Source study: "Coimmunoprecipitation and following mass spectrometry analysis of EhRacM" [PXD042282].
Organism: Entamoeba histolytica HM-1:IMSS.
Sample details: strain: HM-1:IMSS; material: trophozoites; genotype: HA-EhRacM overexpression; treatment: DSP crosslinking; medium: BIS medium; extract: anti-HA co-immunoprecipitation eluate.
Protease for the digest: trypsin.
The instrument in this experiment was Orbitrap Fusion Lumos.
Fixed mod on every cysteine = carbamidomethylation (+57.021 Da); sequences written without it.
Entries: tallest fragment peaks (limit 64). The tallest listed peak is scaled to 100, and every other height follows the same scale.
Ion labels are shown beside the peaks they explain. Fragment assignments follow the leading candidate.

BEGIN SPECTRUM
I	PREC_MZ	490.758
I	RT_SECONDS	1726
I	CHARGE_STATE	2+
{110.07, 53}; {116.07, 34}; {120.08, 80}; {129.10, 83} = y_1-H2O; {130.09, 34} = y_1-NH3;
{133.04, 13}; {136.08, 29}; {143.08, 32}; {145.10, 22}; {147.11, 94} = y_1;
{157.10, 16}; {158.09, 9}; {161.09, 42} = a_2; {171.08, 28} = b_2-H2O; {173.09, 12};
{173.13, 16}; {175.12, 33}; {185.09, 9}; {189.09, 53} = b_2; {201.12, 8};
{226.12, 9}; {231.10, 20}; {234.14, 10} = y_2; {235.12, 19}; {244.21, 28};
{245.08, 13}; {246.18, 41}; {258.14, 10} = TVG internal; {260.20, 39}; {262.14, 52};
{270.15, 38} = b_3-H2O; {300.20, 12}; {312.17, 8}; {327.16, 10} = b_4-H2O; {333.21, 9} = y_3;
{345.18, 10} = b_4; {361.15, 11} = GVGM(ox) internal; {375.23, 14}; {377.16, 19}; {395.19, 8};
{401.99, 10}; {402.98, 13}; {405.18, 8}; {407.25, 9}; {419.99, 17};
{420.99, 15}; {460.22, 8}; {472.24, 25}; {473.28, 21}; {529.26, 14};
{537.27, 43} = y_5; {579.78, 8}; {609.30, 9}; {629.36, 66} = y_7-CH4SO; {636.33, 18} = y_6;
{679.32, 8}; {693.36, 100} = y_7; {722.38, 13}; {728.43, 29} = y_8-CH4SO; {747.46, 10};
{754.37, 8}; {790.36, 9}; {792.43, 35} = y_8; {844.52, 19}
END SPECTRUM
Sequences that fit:
- STVGVGM(ox)VSK, probability 0.99
Calculated mass: 979.5008 Da
Share of listed intensity explained: 45%
Backbone bonds with an ion: 7 of 9
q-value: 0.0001
Source protein: Rab family GTPase (EHI_059670, B1N3J0)
Protein positions: 587-596
Protein's organism: Entamoeba histolytica
Observed mass: 979.501 Da
Residues whose order the peaks leave open: S1-T2, G6-M7